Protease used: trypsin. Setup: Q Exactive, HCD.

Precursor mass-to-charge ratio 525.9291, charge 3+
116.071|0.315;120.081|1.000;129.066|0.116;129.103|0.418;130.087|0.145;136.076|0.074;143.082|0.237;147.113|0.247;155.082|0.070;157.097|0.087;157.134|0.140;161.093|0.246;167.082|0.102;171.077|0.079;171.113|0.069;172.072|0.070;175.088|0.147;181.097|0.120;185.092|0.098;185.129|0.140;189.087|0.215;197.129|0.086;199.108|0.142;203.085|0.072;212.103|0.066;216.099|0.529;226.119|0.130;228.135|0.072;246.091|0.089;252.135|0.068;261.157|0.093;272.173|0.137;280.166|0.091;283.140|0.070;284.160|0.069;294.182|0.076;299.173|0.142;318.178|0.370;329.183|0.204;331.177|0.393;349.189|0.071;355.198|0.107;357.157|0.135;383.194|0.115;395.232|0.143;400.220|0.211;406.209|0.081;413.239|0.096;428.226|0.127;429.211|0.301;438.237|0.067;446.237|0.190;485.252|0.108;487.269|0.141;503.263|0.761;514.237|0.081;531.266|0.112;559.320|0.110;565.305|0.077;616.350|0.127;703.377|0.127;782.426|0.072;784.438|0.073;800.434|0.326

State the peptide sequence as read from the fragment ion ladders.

For the precursor at m/z 525.9291 in charge state 3+, the neutral mass is 1574.765 Da.

Reading the y ions from the C-terminus, with water plus a proton (19.018) as the start:
y1 147.113: +128.095 = K
y ion 349.189: +202.076 = tentatively A + M, or D + S, or T + T, order unknown
y ion 406.209: +57.020 = G
y ion 503.263: +97.054 = P
y ion 616.350: +113.087 = L/I
y ion 703.377: +87.027 = S
y ion 800.434: +97.057 = P
Taking the last y ion from MH+ leaves 775.34 = unidentified residues

b series from the N-terminal end, starting value H+ (1.007):
b2 216.099: +215.092 = tentatively N + T, or Q + S, order unknown
b3 329.183: +113.084 = L/I
b4 400.220: +71.037 = A
b5 531.266: +131.046 = M

b 531.266 plus y 800.434 differs from the neutral mass plus two protons by 245.08 = tentatively M + N, order unknown

That gives [215.092 Da]LAM[245.08 Da]PSLPG[202.076 Da]K; these steps do not settle the rest. L stands for leucine or isoleucine, which have the same mass.

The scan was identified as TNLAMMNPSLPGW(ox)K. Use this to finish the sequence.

215.092: TN, 215.091 by calculation
245.08: MN, 245.083 by calculation
202.076: W(ox), 202.074 by calculation
Its calculated mass is 1574.759 Da, and the precursor gives 1574.765.

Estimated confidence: 85%
Peak annotations:
129.103 → y1-H2O
130.087 → y1-NH3
147.113 → y1
216.099 → b2
252.135 → y4(2+)
299.173 → NLA internal
329.183 → b3
331.177 → y2-H2O
349.189 → y2
355.198 → SLPG internal
357.157 → PGW(ox) internal
383.194 → b4-NH3
395.232 → PSLP internal
400.220 → b4
406.209 → y3
485.252 → y4-H2O
503.263 → y4
514.237 → b5-NH3
531.266 → b5
616.350 → y5
703.377 → y6
782.426 → y7-H2O
800.434 → y7